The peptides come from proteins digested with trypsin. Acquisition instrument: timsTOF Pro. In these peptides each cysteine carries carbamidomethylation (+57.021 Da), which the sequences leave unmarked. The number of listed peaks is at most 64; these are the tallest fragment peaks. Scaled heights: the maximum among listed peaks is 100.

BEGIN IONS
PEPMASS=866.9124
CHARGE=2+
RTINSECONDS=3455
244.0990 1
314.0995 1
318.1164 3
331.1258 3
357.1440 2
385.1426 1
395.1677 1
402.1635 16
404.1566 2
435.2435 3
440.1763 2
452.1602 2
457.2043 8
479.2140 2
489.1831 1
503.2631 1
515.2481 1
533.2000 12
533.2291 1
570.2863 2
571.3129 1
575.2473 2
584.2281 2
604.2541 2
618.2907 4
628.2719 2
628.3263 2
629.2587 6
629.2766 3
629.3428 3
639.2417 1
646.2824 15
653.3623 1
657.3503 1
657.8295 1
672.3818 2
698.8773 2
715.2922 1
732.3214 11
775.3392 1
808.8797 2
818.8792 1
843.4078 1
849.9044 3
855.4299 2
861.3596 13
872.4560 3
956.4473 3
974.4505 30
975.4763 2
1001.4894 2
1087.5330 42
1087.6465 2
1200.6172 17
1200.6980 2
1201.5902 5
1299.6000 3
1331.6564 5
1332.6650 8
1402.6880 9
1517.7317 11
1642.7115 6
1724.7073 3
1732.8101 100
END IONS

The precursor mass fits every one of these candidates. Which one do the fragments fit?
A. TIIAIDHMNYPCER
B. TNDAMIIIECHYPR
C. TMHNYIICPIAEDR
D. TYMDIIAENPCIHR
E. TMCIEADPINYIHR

Answer: B

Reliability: 99%
Peak annotations:
435.2435 y3
732.3214 y5
861.3596 y6
974.4505 y7
1087.5330 y8
1200.6172 y9
1331.6564 y10
1402.6880 y11
1517.7317 y12
331.1258 b3
402.1635 b4
533.2000 b5
646.2824 b6
872.4560 b8
1001.4894 b9
715.2922 y5-NH3
956.4473 y7-H2O
479.2140 y7-NH3 2+
657.8295 y10-NH3 2+
314.0995 b3-NH3
385.1426 b4-NH3
628.2719 b6-H2O
629.2587 b6-NH3
855.4299 b8-NH3
618.2907 a6
1732.8101 p